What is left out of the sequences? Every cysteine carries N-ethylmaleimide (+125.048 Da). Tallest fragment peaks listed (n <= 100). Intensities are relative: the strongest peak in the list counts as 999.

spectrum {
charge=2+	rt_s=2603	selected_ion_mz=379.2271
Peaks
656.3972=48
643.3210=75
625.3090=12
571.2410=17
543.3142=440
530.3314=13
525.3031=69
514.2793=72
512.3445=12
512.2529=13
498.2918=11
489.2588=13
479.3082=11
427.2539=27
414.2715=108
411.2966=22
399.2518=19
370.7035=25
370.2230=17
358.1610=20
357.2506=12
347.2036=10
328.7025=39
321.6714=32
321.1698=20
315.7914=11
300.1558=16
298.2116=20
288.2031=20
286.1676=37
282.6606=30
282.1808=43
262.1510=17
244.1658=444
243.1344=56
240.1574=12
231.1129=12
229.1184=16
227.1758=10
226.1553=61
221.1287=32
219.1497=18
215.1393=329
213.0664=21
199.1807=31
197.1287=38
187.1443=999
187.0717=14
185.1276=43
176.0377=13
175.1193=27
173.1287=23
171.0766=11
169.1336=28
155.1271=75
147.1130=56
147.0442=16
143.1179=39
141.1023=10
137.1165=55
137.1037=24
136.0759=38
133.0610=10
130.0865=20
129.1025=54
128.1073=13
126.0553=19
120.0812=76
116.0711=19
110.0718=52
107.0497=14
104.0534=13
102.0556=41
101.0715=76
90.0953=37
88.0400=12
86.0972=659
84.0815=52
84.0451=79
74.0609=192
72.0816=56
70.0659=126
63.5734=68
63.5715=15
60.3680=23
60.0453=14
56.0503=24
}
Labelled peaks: 147.1130 (y1), 244.1658 (y2), 357.2506 (y3), 414.2715 (y4), 543.3142 (y5), 656.3972 (y6), 328.7025 (y6^2), 215.1393 (b2), 129.1025 (y1-18), 130.0865 (y1-17), 226.1553 (y2-18), 525.3031 (y5-18), 197.1287 (b2-18), 74.0609 (a1), 187.1443 (a2), 370.2230 (precursor-18^2), 187.0717 (EG internal), 243.1344 (LE internal), 300.1558 (LEG internal), 70.0659 (immonium P), 84.0451 (immonium E-18), 84.0815 (immonium K-17), 86.0972 (immonium L/I), 102.0556 (immonium E)
Putative IDs:
  TLEGLPK 0.99
PTMs: none | Theoretical neutral mass: 756.4382 Da | Explained intensity: 70% | Cleavages seen: 6 of 6 | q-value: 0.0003 | Organism: Drosophila melanogaster | Order not fixed by the main ion series: none

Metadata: Organism: Drosophila melanogaster. The sample: strain: S2R+; material: cells; silac mix: Hakai knockdown (heavy) vs lacZ control knockdown (light), forward. The protease used was trypsin. Acquisition details: instrument Q Exactive Plus, fragmentation HCD.